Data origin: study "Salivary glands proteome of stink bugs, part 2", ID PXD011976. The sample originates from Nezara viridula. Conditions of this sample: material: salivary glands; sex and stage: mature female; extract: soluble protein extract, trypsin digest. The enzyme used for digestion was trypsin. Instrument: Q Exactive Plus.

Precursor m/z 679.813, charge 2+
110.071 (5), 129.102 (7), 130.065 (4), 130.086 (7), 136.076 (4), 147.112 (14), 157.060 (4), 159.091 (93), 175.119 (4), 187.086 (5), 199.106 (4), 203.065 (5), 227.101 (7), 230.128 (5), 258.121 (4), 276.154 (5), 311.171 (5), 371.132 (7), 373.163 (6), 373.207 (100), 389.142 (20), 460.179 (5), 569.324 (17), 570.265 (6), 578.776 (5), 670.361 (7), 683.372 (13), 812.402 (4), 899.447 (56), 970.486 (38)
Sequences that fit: {"SDWASENPVPEK": "99%"}
Mods: none | Formula: C59H87N15O22 | Calculated monoisotopic mass: 1357.6150 Da | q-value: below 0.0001 | Protein: RNA helicase (NEZAVI_LOCUS8224, A0A9P0HB49) | Protein positions: 834-845 | Protein's organism: Nezara viridula | Order taken from the database: S1-D2, P8-V9
Ion assignments: [(129.102, "y1-H2O"), (130.086, "y1-NH3"), (147.112, "y1"), (159.091, "immonium W"), (199.106, "internal-PE-CO"), (203.065, "b2"), (227.101, "internal-PE"), (230.128, "internal-WA-CO"), (258.121, "internal-WA"), (276.154, "y2"), (311.171, "internal-NPV"), (371.132, "b3-H2O"), (373.207, "y3"), (389.142, "b3"), (460.179, "b4"), (569.324, "y5"), (570.265, "y10-NH3++"), (578.776, "y10++"), (683.372, "y6"), (812.402, "y7"), (899.447, "y8"), (970.486, "y9")]